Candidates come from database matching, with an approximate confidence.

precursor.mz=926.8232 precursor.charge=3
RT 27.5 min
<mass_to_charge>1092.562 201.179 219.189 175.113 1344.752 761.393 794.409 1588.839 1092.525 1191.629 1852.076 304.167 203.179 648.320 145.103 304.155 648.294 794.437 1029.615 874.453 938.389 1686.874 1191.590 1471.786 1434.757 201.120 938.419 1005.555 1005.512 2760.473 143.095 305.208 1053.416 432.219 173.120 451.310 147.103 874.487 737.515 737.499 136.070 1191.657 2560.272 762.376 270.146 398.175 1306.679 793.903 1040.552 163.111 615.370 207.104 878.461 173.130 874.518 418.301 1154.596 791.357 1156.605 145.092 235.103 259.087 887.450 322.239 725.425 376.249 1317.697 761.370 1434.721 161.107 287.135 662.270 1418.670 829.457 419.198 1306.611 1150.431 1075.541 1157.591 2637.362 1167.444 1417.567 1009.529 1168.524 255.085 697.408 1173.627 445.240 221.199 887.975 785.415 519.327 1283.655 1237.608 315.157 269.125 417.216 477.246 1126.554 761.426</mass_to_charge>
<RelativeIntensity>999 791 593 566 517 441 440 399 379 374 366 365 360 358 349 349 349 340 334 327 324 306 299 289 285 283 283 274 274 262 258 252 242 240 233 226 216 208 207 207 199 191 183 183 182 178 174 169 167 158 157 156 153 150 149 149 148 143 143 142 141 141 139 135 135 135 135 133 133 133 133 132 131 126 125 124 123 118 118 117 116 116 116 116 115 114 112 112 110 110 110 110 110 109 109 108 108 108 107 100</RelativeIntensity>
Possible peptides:
- (itraq8)-K(itraq8)YEAEDQDVSMLLSEQER	99%
Matched intensity: 20%; Bond coverage: 11 of 17; Observed mass: 2777.448 Da; Stretches of unproven order: Y2-E3, A4-Q7, S14-E15, E17-R18
Fragment annotation: 304.167 = y2 +ER, 432.219 = y3 +Q, 648.294 = y5 +SE, 761.370 = y6 +L, 874.453 = y7 +L, 1005.512 = y8 +M, 1092.525 = y9 +S, 1191.590 = y10 +V, 1306.611 = y11 +D, 737.515 = b1 +(itraq8)-K(itraq8), 1029.615 = b3 +YE, 794.409 = b8^2, 1686.874 = b9 +V, 887.450 = b10^2 +S, 1009.529 = b12^2 +ML, 287.135 = y2-17, 785.415 = b8-18^2, 878.461 = b10-18^2

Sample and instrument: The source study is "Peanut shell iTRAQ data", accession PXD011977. Derived from Arachis hypogaea. Experimental condition: run type: fraction series; material: shell; extract: high-pH reversed-phase peptide fraction; itraq channels: mixed treatment conditions. Digestion was done with trypsin. Tandem mass spectra were obtained on TripleTOF 5600.